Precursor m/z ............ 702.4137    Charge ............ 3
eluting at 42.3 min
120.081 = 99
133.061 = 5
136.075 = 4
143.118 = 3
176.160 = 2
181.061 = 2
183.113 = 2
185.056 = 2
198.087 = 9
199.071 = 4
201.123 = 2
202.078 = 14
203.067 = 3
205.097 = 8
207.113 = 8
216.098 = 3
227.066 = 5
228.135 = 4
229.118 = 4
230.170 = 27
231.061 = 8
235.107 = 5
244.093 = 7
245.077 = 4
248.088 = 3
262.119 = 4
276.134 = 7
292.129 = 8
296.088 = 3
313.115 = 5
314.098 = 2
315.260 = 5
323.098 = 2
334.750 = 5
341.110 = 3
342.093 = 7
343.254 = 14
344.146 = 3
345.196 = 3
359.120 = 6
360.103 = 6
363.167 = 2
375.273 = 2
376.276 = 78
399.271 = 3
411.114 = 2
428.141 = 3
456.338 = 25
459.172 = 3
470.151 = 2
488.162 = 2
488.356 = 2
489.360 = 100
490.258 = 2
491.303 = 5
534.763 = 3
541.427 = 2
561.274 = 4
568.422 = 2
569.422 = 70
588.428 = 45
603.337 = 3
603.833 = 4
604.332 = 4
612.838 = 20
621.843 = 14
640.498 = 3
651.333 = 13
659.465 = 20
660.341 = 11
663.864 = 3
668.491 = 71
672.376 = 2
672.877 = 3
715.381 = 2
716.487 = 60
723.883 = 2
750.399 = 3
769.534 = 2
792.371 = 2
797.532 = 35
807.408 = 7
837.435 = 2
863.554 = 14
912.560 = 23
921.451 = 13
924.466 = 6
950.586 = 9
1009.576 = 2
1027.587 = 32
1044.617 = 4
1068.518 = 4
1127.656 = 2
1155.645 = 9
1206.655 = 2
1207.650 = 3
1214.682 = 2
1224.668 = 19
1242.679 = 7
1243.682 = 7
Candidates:
#1 (+229.16)-ILLVEDDQSFGAVLK(+229.16)	0.99
Modified residues: a TMT 6/10/11-plex tag on the N-terminus and a TMT 6/10/11-plex tag on K15; Formula: C91[13C]8H163N19[15N]2O28; Error: +0.3 ppm; Explained intensity: 80%; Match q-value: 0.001; Observed mass: 2104.219 Da; Stretches of unproven order: none
Interpreted peaks:
- F immonium, 120.081
- int(QS-H2O), 198.087
- int(VE-CO), 201.123
- int(DD-CO), 203.067
- int(FG), 205.097
- int(SF-CO), 207.113
- int(QS), 216.098
- int(ED-H2O), 227.066
- int(GAV), 228.135
- int(VE), 229.118
- cleaved tag, 230.170
- int(DD), 231.061
- int(SF), 235.107
- int(DQ), 244.093
- int(ED), 245.077
- int(FGA), 276.134
- int(SFG), 292.129
- a1, 315.260
- int(EDD-H2O), 342.093
- b1, 343.254
- int(VED), 344.146
- int(DDQ), 359.120
- int(EDD), 360.103
- int(QSF), 363.167
- y1, 376.276
- b2, 456.338
- int(VEDD), 459.172
- int(EDDQ), 488.162
- y2, 489.360
- a3, 541.427
- b3, 569.422
- y3, 588.428
- a4, 640.498
- y4, 659.465
- b4, 668.491
- y5, 716.487
- a5, 769.534
- b5, 797.532
- y6, 863.554
- b6, 912.560
- y7, 950.586
- b7-H2O, 1009.576
- b7, 1027.587
- a8, 1127.656
- b8, 1155.645
- a9, 1214.682
- b9-H2O, 1224.668
- b9, 1242.679
- b9 M+1, 1243.682

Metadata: Sample: Chryseobacterium sp. P567. Conditions of this sample: strain: WX1; material: cells; time: 24 h; medium: doxycycline degradation medium. The digest was prepared with trypsin. Spectra were acquired by HCD fragmentation; the instrument was Orbitrap Exploris 480.